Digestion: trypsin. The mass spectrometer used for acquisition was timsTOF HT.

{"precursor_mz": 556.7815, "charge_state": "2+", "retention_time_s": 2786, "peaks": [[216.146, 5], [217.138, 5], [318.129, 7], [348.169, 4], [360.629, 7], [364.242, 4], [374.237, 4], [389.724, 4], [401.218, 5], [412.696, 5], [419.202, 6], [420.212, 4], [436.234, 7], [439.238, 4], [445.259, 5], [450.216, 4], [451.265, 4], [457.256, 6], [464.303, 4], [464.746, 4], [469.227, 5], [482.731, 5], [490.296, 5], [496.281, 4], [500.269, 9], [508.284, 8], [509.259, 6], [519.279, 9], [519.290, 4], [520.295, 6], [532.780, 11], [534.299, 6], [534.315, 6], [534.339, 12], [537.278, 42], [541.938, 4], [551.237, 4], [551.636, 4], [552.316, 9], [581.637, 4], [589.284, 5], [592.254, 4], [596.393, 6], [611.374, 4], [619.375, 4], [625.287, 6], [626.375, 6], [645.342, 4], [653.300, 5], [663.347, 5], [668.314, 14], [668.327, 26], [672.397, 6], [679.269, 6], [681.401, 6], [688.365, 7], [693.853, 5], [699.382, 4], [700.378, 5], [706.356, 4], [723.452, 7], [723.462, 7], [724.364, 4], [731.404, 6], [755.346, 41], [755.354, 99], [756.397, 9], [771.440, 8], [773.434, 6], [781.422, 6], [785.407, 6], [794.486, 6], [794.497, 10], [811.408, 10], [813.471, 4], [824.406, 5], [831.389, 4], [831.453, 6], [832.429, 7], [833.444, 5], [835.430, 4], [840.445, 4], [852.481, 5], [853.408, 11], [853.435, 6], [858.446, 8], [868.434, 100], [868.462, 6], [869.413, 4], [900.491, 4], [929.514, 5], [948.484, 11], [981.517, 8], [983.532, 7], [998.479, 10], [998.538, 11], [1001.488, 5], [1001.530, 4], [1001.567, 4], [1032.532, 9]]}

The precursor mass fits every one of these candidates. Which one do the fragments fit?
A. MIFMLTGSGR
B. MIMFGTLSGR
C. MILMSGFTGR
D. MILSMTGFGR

Best fit: D

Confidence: 99%
Peak labels: 436.234 = y4 | 537.278 = y5 | 668.314 = y6 | 755.354 = y7 | 868.434 = y8 | 981.517 = y9 | 419.202 = y4-NH3 | 217.138 = a2